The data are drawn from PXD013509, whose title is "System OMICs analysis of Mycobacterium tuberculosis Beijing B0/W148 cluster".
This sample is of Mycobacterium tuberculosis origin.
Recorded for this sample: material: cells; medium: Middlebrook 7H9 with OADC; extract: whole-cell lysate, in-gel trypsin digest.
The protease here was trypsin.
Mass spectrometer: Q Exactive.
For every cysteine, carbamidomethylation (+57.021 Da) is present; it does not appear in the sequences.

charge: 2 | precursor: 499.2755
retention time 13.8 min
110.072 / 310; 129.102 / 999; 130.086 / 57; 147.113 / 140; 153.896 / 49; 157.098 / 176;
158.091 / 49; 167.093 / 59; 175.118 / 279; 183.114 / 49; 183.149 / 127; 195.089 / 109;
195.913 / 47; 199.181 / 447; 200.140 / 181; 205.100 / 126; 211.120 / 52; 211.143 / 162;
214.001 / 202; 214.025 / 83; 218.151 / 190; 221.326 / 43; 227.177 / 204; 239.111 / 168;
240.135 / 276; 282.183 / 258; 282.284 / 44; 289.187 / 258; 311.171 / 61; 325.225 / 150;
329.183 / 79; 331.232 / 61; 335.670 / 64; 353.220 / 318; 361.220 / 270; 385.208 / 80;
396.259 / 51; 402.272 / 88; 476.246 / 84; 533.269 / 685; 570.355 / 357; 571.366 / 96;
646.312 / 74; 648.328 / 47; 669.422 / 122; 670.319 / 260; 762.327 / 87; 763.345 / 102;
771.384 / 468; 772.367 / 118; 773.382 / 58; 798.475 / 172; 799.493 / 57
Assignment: LLTHGDSVR
Probability: 0.99
Could also be: none found
Modified residues: none | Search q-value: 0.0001 | Observed mass: 996.536 Da | Residues whose order the peaks leave open: S7-V8
Matched peaks:
110.072 / 310 "Imm-H"; 129.102 / 999 "none"; 130.086 / 57 "none"; 147.113 / 140 "none"; 153.896 / 49 "none"; 157.098 / 176 "none";
158.091 / 49 "y1-NH3"; 167.093 / 59 "none"; 175.118 / 279 "y1"; 183.114 / 49 "none"; 183.149 / 127 "none"; 195.089 / 109 "none";
195.913 / 47 "none"; 199.181 / 447 "a2"; 200.140 / 181 "none"; 205.100 / 126 "none"; 211.120 / 52 "none"; 211.143 / 162 "none";
214.001 / 202 "none"; 214.025 / 83 "none"; 218.151 / 190 "none"; 221.326 / 43 "none"; 227.177 / 204 "b2"; 239.111 / 168 "none";
240.135 / 276 "none"; 282.183 / 258 "none"; 282.284 / 44 "none"; 289.187 / 258 "none"; 311.171 / 61 "none"; 325.225 / 150 "none";
329.183 / 79 "none"; 331.232 / 61 "none"; 335.670 / 64 "y6²⁺"; 353.220 / 318 "none"; 361.220 / 270 "y3"; 385.208 / 80 "none";
396.259 / 51 "none"; 402.272 / 88 "none"; 476.246 / 84 "y4"; 533.269 / 685 "y5"; 570.355 / 357 "none"; 571.366 / 96 "none";
646.312 / 74 "none"; 648.328 / 47 "none"; 669.422 / 122 "none"; 670.319 / 260 "y6"; 762.327 / 87 "none"; 763.345 / 102 "none";
771.384 / 468 "y7"; 772.367 / 118 "none"; 773.382 / 58 "none"; 798.475 / 172 "none"; 799.493 / 57 "none"
Another precursor seems to contribute: AKEVPAAIAK, charge 2, m/z 499.31; its peaks: y1 = 147.11, b2 = 200.14, y2 = 218.15, b3 = 329.18, y3 = 331.23, y4 = 402.27, y8 = 798.48